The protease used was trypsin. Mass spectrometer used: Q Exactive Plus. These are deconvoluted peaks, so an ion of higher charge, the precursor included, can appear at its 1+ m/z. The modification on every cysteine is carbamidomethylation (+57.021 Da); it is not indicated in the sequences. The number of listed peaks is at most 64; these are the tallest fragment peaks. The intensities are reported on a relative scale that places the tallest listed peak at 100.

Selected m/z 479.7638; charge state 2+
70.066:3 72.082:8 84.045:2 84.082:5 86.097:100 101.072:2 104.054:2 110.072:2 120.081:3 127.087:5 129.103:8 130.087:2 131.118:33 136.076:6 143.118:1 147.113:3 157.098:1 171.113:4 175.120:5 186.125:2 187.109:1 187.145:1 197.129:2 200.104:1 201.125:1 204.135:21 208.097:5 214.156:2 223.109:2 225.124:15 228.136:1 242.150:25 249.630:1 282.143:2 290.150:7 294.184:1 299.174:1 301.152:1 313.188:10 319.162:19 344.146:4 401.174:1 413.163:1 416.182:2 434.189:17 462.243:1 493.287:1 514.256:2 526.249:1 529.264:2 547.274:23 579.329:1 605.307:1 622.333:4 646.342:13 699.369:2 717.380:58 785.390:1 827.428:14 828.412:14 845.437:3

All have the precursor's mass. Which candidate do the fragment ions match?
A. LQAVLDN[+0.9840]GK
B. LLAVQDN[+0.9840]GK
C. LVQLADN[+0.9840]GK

Candidate A. Match counts for b and y ions: 10 for A, 5 for B and 5 for C.

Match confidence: 0.99
Fragment ions: 147.113 = y1 +K; 204.135 = y2 +G; 319.162 = y3 +N[+0.9840]; 434.189 = y4 +D; 547.274 = y5 +L; 646.342 = y6 +V; 717.380 = y7 +A; 845.437 = y8 +Q; 242.150 = b2 +LQ; 313.188 = b3 +A; 129.103 = y1-18; 130.087 = y1-17; 186.125 = y2-18; 187.109 = y2-17; 301.152 = y3-18; 416.182 = y4-18; 529.264 = y5-18; 699.369 = y7-18; 827.428 = y8-18; 828.412 = y8-17; 225.124 = b2-17; 214.156 = a2; 143.118 = AV-28 internal; 171.113 = AV internal; 200.104 = QA internal; 299.174 = QAV internal; 344.146 = LDN[+0.9840] internal; 72.082 = imm(V); 84.045 = imm(Q-17); 84.082 = imm(K-17); 86.097 = imm(L/I); 101.072 = imm(Q)